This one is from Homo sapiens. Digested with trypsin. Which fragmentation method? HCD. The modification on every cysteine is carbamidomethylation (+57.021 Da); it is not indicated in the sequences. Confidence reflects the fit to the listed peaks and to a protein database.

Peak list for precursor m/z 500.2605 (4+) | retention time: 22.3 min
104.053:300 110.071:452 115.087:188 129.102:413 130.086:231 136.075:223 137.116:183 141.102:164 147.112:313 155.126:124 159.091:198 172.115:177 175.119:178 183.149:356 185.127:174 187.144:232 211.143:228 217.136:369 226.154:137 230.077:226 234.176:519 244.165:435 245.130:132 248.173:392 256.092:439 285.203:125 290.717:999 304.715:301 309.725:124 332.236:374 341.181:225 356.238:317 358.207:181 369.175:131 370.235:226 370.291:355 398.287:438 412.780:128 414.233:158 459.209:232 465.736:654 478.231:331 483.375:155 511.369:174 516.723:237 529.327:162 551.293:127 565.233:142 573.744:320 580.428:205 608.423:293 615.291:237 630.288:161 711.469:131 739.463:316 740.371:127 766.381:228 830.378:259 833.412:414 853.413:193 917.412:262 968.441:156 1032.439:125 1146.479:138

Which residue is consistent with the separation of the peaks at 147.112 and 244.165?
It works out to 97.053, which fits proline (P) (residue mass 97.053).

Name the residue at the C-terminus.
Lysine (K)

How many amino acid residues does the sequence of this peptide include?
The peptide is 18 residues long.

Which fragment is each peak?
104.053	imm M
110.071	imm H
129.102	y1-H2O
130.086	y1-NH3
147.112	y1
226.154	y2-H2O
244.165	y2
248.173	b4++
285.203	b2
304.715	b5++
370.235	b6++
370.291	a3
398.287	b3
414.233	y4-CH4SO
459.209	y9++
478.231	y4
516.723	y10++
551.293	y5-CH4SO
565.233	y11-NH3++
573.744	y11++
580.428	a5
608.423	b5
615.291	y5
630.288	y12++
711.469	a6
739.463	b6
766.381	y8-CH4SO
830.378	y8
853.413	y9-CH4SO
917.412	y9
968.441	y10-CH4SO
1032.439	y10
1146.479	y11

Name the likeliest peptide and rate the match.
RKIPLMLNDSGSAHSM(+15.99)PK 0.99

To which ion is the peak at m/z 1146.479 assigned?
That peak, m/z 1146.479, is y11: the last 11 residues (NDSGSAHSMPK), charge 1+.

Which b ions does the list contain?
b2, b3, b4, b5 and b6.

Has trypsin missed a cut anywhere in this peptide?
The number of missed sites is 2: after R1 and K2.

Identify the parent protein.
Heat shock factor protein 1 (HSF1, Q00613), residues 207 to 224.